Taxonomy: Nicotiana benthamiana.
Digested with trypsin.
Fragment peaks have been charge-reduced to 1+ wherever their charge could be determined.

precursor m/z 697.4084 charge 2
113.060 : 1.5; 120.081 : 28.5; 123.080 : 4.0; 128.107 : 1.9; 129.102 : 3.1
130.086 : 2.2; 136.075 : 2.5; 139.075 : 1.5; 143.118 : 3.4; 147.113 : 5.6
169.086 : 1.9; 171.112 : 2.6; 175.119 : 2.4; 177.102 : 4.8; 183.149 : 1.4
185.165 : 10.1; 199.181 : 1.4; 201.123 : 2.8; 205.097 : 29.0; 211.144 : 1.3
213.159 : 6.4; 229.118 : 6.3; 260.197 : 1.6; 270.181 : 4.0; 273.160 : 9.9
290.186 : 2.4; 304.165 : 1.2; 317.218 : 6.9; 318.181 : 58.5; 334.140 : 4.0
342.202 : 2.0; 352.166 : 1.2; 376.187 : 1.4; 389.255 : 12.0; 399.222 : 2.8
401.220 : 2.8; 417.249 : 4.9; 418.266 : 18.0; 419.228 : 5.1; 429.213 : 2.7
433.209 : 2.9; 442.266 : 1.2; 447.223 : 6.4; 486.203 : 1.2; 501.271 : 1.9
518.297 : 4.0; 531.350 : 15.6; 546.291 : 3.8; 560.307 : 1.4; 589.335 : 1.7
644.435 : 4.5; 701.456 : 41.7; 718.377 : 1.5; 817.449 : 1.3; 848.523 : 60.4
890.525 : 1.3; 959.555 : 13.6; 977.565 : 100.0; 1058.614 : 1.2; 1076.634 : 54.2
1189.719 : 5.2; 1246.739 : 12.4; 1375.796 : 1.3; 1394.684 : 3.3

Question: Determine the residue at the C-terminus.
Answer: The residue is lysine (K).

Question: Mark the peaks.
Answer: 977.57 y(9) | 848.52 y(8) | 318.18 b(3) | 1076.63 y(10) | 701.46 y(7) | 205.10 b(2) | 120.08 imm. F | 418.27 y(4) | 531.35 y(5) | 959.56 y(9)-H2O | 1246.74 y(12) | 389.26 a(4) | 185.17 internal-LV-CO | 317.22 y(3) | 447.22 internal-EFGI | 213.16 internal-LV | 229.12 internal-VE | 147.11 y(1) | 1189.72 y(11) | 417.25 b(4) | 177.10 a(2) | 644.44 y(6) | 334.14 internal-EFG | 518.30 a(5) | 270.18 internal-GLV | 546.29 b(5) | 143.12 internal-GL-CO | 129.10 y(1)-H2O | 433.21 internal-VEFG | 201.12 internal-VE-CO | 399.22 internal-GLVE | 171.11 internal-GL | 290.19 a(3) | 130.09 y(1)-NH3 | 342.20 internal-LVE | 260.20 y(2) | 376.19 internal-VEF | 1058.61 y(10)-H2O

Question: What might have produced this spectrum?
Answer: FGLVEFGIITGLK, probability 99%